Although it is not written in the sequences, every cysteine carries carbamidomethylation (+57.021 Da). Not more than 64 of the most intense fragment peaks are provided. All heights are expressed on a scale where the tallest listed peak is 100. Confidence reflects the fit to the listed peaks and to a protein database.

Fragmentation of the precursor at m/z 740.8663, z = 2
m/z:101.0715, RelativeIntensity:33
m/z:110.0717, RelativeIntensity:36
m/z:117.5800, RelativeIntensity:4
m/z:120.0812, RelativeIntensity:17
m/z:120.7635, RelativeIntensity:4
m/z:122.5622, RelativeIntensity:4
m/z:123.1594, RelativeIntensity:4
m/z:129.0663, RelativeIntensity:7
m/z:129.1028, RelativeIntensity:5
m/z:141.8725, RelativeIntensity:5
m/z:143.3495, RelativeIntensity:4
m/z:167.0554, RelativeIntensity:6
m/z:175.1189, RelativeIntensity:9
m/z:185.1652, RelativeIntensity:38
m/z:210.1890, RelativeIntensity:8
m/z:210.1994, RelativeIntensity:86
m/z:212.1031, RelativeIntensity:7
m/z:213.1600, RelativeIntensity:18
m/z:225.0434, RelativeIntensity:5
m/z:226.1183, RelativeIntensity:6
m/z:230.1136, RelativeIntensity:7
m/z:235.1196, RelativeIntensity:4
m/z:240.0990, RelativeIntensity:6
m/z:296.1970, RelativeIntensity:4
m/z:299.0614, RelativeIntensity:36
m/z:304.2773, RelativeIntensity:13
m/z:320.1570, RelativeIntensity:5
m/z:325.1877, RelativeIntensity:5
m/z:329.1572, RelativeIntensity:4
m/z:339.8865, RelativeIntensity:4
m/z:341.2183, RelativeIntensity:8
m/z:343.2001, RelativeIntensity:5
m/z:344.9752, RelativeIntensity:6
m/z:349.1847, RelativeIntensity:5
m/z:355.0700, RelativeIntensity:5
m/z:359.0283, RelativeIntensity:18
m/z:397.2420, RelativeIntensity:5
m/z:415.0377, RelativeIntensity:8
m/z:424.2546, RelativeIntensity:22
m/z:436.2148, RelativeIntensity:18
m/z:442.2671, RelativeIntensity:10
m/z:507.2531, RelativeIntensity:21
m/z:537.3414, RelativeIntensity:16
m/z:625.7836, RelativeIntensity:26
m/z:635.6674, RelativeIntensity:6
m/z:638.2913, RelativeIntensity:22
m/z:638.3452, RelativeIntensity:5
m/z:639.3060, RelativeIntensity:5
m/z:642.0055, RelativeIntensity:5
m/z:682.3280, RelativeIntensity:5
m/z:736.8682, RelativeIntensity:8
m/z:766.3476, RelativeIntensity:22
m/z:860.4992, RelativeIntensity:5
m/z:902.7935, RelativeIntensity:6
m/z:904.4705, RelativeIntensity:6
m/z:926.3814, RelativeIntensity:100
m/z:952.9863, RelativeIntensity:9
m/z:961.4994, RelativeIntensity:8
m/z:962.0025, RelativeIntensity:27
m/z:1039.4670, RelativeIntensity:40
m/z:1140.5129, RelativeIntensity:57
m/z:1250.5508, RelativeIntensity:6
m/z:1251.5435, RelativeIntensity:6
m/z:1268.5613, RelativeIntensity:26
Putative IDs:
#1 VLQTICQMASSSR	near certain, 99%
Modified residues: only the fixed ones
Monoisotopic mass: 1479.7174 Da
From protein: Fibrillin-2 (FBN2, P35556)
Taxon: Homo sapiens
Residues whose order the peaks leave open: V1-L2
Identified fragments:
926.3814	y8
1140.5129	y10
1039.4670	y9
185.1652	a2
101.0715	immonium Q
625.7836	y11-H2O++
1268.5613	y11
424.2546	b4-H2O
766.3476	y7
638.2913	y6
507.2531	y5
213.1600	b2
436.2148	y4
537.3414	b5-H2O
442.2671	b4
175.1189	y1
341.2183	b3
230.1136	int(QT)
212.1031	int(QT-H2O)
1251.5435	y11-NH3
1250.5508	y11-H2O
682.3280	y12-H2O++
349.1847	y3
325.1877	int(LQT-H2O)
343.2001	int(LQT)

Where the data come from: The sample was taken from Homo sapiens. Experimental condition: strain: U2OS; material: cells; method: Q Exactive HF; fraction: F6. Fragmentation method: HCD.